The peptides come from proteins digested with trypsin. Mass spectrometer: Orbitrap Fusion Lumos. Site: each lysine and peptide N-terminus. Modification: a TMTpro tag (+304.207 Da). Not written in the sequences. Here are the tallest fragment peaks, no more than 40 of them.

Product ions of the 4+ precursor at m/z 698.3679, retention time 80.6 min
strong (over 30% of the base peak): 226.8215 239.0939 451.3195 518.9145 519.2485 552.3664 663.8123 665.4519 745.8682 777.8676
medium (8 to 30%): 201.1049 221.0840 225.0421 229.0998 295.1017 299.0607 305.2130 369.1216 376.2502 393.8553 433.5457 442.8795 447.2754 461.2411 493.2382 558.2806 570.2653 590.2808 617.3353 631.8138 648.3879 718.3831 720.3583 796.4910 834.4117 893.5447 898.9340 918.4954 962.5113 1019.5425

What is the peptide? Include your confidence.
RFM[Oxidation]DDHGFLDIETPMLTK, very strong, 99%

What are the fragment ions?
  201.10 internal PM-CO
  229.10 internal PM
  305.21 intact tag
  393.86 b7+++
  442.88 b8+++
  447.28 y5++
  451.32 y1
  493.24 b5++
  518.91 b10+++
  519.25 b10+++ M+1
  552.37 y2
  590.28 b7++
  663.81 b8++
  665.45 y3
  720.36 b9++
  777.87 b10++
  796.49 y4
  834.41 b11++
  893.54 y5
  898.93 b12++

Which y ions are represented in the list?
y1, y2, y3, y4 and y5.

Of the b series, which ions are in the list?
b5, b7, b8, b9, b10, b11 and b12.